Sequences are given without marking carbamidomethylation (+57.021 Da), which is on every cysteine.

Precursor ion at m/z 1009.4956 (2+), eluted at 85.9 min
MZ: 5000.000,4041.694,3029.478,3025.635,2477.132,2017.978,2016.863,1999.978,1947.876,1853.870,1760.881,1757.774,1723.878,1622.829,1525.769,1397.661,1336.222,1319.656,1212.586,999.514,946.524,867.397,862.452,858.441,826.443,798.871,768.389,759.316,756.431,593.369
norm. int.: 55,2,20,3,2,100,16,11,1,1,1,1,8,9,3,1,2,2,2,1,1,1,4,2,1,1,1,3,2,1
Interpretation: YMTPHEFLQDYLGYLK
Probability: 90%
Runners-up: n/a
Modified residues: none; Formula: C96H136N20O26S; Theoretical neutral mass: 2016.9655 Da; Mass error: +5.5 ppm; Backbone bonds with an ion: 7 of 15; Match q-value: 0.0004; Neutral mass: 2016.977 Da
Peaks accounted for:
y5+ 593.369
y6+ 756.431
y8+ 999.514
y12+ 1525.769
y13+ 1622.829
y14+ 1723.878
y14++ 862.452
b6+ 759.316
b15-H2O+ 1853.870
precursor+ 2017.978

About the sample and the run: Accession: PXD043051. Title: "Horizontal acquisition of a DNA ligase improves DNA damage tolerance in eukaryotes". The sample was taken from Adineta vaga. The sample: material: whole animal soluble protein extract. Digestion enzyme: trypsin. Measured on timsTOF Pro.